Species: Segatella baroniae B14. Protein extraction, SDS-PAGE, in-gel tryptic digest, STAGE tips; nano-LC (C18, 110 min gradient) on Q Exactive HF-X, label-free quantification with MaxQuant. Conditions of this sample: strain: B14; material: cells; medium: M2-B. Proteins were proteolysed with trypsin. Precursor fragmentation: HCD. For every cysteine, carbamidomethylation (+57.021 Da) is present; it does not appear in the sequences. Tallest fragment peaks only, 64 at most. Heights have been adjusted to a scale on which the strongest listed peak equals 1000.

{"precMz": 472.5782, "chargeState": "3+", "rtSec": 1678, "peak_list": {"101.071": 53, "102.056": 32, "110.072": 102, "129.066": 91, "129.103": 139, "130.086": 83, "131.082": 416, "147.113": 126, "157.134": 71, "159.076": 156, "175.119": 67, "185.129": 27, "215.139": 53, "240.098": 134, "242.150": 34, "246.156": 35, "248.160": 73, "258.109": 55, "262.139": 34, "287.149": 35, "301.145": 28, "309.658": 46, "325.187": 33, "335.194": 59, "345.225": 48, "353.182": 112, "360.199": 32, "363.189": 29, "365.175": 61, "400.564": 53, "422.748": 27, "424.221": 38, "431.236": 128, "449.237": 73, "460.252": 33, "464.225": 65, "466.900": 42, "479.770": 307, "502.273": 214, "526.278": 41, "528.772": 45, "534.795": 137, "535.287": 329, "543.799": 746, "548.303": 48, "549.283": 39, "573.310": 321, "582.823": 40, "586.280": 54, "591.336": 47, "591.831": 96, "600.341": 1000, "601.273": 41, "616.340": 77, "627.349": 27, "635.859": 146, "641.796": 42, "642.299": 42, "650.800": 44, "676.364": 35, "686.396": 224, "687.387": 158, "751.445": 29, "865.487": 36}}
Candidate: RSYGHQAGVDAVR
Match confidence: very likely
PTMs: none | Elemental formula: C59H94N22O19 | Share of listed intensity explained: 8% | Bonds covered: 7 of 12 | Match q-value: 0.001 | Species: Segatella baroniae | Observed mass: 1414.713 Da | Cleavage: one end was not made by the enzyme | Order not fixed by the main ion series: R1-G4, G8-V9, A11-V12
Matched peaks: 101.071 immonium Q | 110.072 immonium H | 175.119 y1 | 301.145 b5^2 | 345.225 y3 | 365.175 b6^2 | 460.252 y4 | 464.225 b4 | 466.900 prec-NH3^3 | 616.340 y6